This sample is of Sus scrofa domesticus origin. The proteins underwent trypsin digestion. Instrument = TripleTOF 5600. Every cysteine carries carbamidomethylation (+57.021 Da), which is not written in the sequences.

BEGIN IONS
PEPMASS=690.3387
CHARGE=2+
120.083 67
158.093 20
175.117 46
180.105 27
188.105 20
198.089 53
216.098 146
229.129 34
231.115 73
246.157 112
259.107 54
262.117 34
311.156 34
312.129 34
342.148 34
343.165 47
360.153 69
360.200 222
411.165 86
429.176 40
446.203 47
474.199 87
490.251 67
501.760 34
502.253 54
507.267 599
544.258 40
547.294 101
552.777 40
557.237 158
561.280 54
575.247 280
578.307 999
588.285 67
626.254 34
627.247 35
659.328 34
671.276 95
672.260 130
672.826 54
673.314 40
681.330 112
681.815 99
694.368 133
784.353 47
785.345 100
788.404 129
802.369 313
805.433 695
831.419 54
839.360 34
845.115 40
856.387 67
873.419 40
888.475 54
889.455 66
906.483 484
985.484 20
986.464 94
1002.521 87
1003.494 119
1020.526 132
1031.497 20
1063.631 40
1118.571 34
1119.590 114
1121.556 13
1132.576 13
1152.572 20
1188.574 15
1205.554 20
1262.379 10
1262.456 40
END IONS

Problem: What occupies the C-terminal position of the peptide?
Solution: R, arginine.

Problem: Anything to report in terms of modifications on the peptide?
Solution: Reportable modification: yes; cyclisation to pyroglutamate on the N-terminus.

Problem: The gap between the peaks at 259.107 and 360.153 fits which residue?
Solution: gap=101.046; residue=threonine (T); residue mass=101.048

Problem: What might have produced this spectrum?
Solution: (pyro)-QFTNTNLAFNAR
Probability: 0.99
Also possible: none

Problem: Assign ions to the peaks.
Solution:
m/z 120.083: imm F
m/z 158.093: y1-NH3
m/z 175.117: y1
m/z 188.105: TN-CO internal
m/z 198.089: TN-H2O internal
m/z 216.098: TN internal
m/z 229.129: y2-NH3
m/z 231.115: a2
m/z 246.157: y2
m/z 259.107: b2
m/z 262.117: FN internal
m/z 342.148: b3-H2O
m/z 360.153: b3
m/z 360.200: y3
m/z 446.203: a4
m/z 474.199: b4
m/z 501.760: y9-H2O²⁺
m/z 502.253: y9-NH3²⁺
m/z 507.267: y4
m/z 552.777: y10-NH3²⁺
m/z 557.237: b5-H2O
m/z 561.280: y10²⁺
m/z 575.247: b5
m/z 578.307: y5
m/z 671.276: b6-H2O
m/z 672.260: b6-NH3
m/z 681.330: precursor-H2O²⁺
m/z 681.815: precursor-NH3²⁺
m/z 784.353: b7-H2O
m/z 785.345: b7-NH3
m/z 788.404: y7-NH3
m/z 802.369: b7
m/z 805.433: y7
m/z 856.387: b8-NH3
m/z 873.419: b8
m/z 888.475: y8-H2O
m/z 889.455: y8-NH3
m/z 906.483: y8
m/z 1002.521: y9-H2O
m/z 1003.494: y9-NH3
m/z 1020.526: y9
m/z 1121.556: y10
m/z 1205.554: b11